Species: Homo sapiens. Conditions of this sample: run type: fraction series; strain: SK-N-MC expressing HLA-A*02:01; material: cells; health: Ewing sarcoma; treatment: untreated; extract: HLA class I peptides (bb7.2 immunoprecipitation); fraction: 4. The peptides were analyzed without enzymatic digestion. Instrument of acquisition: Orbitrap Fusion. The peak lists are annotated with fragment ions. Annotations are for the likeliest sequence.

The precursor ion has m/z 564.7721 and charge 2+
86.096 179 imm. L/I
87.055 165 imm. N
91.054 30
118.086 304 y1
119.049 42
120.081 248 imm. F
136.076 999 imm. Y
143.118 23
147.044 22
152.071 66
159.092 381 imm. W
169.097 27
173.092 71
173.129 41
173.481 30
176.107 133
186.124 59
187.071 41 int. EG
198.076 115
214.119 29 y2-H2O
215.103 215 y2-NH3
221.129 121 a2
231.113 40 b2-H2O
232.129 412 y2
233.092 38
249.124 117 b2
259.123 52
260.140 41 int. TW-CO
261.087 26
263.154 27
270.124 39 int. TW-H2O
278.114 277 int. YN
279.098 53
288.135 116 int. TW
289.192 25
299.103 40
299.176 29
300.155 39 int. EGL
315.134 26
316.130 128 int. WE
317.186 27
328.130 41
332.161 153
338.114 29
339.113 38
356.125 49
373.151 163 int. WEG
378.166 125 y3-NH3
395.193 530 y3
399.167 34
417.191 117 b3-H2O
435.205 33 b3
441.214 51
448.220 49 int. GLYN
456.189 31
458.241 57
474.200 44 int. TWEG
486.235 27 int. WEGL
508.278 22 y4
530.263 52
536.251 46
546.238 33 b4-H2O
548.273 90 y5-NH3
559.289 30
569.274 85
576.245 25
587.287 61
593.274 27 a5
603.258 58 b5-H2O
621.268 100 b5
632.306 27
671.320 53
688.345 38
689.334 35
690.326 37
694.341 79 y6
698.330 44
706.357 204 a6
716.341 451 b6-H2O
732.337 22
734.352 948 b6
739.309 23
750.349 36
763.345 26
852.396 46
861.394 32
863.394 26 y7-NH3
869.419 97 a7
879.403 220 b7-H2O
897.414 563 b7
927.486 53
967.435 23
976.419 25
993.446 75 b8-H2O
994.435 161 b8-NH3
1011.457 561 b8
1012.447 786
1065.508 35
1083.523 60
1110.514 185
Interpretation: FTWEGLYNV, probability 99%
Mods: none
Formula: C55H73N11O15
Theoretical neutral mass: 1127.5288 Da
Matched intensity: 72%
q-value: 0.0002
Protein match: Ubiquitin carboxyl-terminal hydrolase 11 (USP11, P51784)
Taxon: Homo sapiens
Stretches of unproven order: F1-T2, E4-G5